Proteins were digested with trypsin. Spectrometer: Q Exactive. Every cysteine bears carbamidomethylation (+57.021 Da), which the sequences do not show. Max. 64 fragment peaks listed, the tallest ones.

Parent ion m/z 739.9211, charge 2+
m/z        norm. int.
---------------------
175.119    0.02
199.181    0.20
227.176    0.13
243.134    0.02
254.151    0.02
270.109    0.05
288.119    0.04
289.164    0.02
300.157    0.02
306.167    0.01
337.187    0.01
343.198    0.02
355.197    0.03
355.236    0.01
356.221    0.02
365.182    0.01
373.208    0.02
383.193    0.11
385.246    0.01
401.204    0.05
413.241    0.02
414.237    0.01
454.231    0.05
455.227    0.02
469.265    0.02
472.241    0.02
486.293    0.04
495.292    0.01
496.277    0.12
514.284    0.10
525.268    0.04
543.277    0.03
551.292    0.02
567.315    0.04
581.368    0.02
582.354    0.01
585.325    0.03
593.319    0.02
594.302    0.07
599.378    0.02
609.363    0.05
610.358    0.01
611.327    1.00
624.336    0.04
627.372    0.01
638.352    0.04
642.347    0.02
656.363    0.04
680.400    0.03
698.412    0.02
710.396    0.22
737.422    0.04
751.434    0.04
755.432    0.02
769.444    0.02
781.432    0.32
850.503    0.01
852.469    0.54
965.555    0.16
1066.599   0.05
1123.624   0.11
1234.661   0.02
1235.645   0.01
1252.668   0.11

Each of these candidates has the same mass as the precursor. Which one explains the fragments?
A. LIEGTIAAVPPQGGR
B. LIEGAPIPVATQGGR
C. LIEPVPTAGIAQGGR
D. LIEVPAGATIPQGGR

A, sequence LIEGTIAAVPPQGGR.

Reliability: confident, 99%
Identified fragments:
* 175.119 = y1+
* 289.164 = y3+
* 611.327 = y6+
* 710.396 = y7+
* 781.432 = y8+
* 852.469 = y9+
* 1066.599 = y11+
* 1123.624 = y12+
* 1252.668 = y13+
* 227.176 = b2+
* 356.221 = b3+
* 413.241 = b4+
* 514.284 = b5+
* 627.372 = b6+
* 698.412 = b7+
* 769.444 = b8+
* 594.302 = y6-NH3+
* 1234.661 = y13-H2O+
* 1235.645 = y13-NH3+
* 496.277 = b5-H2O+
* 609.363 = b6-H2O+
* 680.400 = b7-H2O+
* 751.434 = b8-H2O+
* 850.503 = b9-H2O+
* 199.181 = a2+
* 385.246 = a4+
* 486.293 = a5+
* 599.378 = a6+
* 243.134 = int IE
* 270.109 = int EGT-H2O
* 288.119 = int EGT
* 300.157 = int IEG
* 343.198 = int GTIA
* 355.236 = int IAAV
* 401.204 = int IEGT
* 610.358 = b6-H2O+ isotope